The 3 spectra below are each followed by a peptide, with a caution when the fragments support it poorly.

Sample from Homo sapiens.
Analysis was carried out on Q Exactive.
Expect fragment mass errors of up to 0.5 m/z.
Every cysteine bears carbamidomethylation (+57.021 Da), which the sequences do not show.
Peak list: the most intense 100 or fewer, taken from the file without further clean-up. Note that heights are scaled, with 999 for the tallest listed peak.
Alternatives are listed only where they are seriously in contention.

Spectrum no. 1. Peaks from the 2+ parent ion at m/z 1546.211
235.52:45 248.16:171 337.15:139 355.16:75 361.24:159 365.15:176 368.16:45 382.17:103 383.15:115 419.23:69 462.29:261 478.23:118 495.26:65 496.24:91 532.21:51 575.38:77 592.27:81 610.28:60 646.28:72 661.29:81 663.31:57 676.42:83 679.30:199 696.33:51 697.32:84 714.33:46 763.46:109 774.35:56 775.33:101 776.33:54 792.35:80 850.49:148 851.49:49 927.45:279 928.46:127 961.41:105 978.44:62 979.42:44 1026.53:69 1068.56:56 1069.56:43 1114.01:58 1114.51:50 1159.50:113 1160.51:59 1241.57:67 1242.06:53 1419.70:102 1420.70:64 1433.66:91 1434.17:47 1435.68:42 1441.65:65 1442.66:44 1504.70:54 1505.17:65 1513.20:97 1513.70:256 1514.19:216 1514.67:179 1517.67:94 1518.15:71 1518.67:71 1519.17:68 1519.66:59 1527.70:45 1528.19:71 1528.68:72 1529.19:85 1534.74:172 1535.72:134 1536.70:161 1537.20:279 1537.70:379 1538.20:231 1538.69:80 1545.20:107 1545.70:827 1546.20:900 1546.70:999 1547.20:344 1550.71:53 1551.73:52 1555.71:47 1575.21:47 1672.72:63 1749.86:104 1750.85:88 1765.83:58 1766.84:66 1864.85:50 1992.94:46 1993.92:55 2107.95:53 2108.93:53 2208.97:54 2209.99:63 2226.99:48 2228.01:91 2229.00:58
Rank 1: unknown

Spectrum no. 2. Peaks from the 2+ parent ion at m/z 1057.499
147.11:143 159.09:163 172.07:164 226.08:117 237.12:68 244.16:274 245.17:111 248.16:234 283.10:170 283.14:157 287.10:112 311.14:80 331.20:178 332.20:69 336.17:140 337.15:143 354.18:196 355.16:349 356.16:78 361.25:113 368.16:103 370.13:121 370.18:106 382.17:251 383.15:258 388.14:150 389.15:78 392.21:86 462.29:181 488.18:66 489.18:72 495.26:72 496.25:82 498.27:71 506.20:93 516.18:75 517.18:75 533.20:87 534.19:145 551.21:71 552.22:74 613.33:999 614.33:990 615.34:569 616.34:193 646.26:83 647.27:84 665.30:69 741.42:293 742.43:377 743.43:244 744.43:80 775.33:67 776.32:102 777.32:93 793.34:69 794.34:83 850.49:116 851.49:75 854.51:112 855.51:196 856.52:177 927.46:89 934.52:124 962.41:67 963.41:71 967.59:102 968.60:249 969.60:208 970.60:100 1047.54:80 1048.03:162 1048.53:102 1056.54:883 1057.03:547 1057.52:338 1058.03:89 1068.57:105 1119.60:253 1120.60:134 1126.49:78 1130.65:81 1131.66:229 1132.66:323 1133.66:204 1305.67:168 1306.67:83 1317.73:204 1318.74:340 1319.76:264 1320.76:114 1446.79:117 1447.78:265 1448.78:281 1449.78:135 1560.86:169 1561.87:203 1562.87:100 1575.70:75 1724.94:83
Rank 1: unassigned

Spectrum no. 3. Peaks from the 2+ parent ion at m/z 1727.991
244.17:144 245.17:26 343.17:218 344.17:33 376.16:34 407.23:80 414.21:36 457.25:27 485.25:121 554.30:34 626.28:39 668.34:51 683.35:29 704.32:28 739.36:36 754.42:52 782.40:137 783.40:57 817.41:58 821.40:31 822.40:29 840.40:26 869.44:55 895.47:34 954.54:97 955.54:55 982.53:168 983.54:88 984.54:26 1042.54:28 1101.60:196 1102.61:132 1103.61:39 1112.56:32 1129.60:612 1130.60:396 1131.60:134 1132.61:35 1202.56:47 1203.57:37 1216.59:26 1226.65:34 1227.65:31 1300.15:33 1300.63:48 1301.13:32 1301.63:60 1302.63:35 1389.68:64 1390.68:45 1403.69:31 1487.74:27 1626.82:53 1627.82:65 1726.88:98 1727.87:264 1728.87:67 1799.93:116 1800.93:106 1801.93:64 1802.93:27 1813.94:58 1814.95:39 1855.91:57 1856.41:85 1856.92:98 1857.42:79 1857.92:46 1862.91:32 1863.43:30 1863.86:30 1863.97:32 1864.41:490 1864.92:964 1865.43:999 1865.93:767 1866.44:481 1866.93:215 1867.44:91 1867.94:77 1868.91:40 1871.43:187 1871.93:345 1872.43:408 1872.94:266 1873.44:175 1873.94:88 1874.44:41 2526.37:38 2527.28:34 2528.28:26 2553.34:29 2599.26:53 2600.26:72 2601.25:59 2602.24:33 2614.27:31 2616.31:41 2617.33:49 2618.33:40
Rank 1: unknown